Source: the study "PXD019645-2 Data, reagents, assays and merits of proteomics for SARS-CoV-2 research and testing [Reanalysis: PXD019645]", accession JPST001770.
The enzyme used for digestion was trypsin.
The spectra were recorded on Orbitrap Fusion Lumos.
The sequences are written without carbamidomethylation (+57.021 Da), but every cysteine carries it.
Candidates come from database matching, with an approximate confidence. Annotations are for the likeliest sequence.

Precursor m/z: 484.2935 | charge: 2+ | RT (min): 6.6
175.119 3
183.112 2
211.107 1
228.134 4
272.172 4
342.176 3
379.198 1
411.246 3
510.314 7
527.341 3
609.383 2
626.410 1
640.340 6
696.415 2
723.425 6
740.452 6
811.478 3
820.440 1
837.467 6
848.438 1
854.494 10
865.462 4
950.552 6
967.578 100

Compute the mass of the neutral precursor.
966.572 Da, found by subtracting 1.00728 from the m/z and multiplying the difference by 2.

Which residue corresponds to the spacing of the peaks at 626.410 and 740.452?
Observed 114.042, residue mass 114.043, matched to asparagine (N).

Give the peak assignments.
175.119 y1 +R, 272.172 y2 +P, 527.341 y4 +RV, 626.410 y5 +V, 740.452 y6 +N, 228.134 b2 +NL, 342.176 b3 +N, 696.415 b6 +VRV, 510.314 y4-NH3, 609.383 y5-NH3, 723.425 y6-NH3, 211.107 b2-NH3, 967.578 parent

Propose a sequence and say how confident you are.
NLNVRVPR, probability 90%; or LNNVRVPR, probability 10%
These differ by one swap of neighbours.

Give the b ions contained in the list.
b2, b3 and b6.

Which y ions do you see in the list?
y1, y2, y4, y5 and y6.